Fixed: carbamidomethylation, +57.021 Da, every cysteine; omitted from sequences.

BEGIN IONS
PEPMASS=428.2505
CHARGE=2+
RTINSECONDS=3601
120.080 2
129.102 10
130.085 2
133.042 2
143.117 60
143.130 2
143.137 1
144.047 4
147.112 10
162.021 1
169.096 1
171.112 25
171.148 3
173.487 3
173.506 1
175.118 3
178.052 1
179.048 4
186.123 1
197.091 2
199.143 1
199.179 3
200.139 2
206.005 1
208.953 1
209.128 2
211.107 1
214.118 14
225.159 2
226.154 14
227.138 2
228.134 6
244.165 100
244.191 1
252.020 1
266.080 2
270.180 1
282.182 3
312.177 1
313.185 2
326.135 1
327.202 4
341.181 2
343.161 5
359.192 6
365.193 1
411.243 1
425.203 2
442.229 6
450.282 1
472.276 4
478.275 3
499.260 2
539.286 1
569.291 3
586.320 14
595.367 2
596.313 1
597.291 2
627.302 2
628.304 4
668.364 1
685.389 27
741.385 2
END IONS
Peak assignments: 147.112 is y1 +K, 244.165 is y2 +P, 359.192 is y3 +D, 472.276 is y4 +L, 586.320 is y5 +N, 685.389 is y6 +V, 171.112 is b2 +AV, 270.180 is b3 +V, 129.102 is y1-H2O, 130.085 is y1-NH3, 226.154 is y2-H2O, 227.138 is y2-NH3, 341.181 is y3-H2O, 569.291 is y5-NH3, 668.364 is y6-NH3, 143.117 is a2, 171.148 is int(VV-CO), 186.123 is int(VN-CO), 199.143 is int(VV), 200.139 is int(NL-CO), 214.118 is int(VN), 228.134 is int(NL), 313.185 is int(VVN), 327.202 is int(VNL), 343.161 is int(NLD), 442.229 is int(VNLD)
Leading candidate: AVVNLDPK
Certainty: 0.99
Calculated monoisotopic mass: 854.4862 Da
Explained intensity: 82%
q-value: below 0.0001
Protein's organism: Mus musculus
Observed mass: 854.486 Da
Order taken from the database: A1-V2

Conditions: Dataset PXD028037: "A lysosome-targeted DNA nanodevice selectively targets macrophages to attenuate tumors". Organism(s): Mus musculus. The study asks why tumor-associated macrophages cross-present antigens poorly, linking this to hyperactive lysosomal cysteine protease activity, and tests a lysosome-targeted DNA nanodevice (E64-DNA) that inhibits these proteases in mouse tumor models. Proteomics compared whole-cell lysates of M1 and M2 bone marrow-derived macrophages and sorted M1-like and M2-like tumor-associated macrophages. enzyme=trypsin. MS2 spectra: HCD, acquired on Orbitrap Fusion Lumos.